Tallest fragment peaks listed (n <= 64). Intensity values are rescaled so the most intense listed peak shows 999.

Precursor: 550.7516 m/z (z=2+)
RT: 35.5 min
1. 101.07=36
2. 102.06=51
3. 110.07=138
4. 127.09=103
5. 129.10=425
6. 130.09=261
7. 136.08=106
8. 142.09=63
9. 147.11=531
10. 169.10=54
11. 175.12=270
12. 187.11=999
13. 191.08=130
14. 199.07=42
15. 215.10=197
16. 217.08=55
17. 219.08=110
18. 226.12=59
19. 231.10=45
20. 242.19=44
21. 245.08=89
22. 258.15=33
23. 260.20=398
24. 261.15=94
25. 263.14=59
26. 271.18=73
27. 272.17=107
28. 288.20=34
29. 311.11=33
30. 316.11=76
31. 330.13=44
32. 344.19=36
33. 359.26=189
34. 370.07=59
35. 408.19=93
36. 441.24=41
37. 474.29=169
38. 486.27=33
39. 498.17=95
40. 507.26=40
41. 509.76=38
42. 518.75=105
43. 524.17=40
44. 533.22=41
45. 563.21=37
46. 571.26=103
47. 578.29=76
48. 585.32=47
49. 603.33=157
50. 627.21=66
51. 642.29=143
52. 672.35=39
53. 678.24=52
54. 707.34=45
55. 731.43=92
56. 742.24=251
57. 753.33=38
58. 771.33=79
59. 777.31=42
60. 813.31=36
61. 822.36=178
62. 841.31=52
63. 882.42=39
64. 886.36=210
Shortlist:
1) M[+15.9949]AC[+47.9847]KEDVLK, probability 90%
Elemental formula: C43H77N11O18S2
Monoisotopic mass: 1099.4889 Da
Intensity explained: 46%
Protein: Golgi apparatus protein 1 (Glg1, Q61543)
Position in protein: 753-761
Taxon: Mus musculus
Neutral mass: 1099.489 Da
Fragment annotation: 147.11: y_1 +K, 260.20: y_2 +L, 359.26: y_3 +V, 474.29: y_4 +D, 603.33: y_5 +E, 731.43: y_6 +K, 882.42: y_7 +C[+47.9847], 219.08: b_2 +M[+15.9949]A, 370.07: b_3 +C[+47.9847], 498.17: b_4 +K, 627.21: b_5 +E, 742.24: b_6 +D, 841.31: b_7 +V, 129.10: y_1-H2O, 130.09: y_1-NH3, 242.19: y_2-H2O, 585.32: y_5-H2O, 563.21: b_5-CH4SO, 678.24: b_6-CH4SO, 777.31: b_7-CH4SO, 191.08: a_2, 813.31: a_7, 518.75: p-CH4SO++, 524.17: internal-C[+47.9847]KED, 102.06: immonium E

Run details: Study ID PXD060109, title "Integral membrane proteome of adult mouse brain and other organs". The sample was sourced from Mus musculus. Sample details: genotype: wild type; material: intestine; extract: integral membrane fraction (carbonate-extracted); time: adult. Peptides were produced with trypsin as the protease.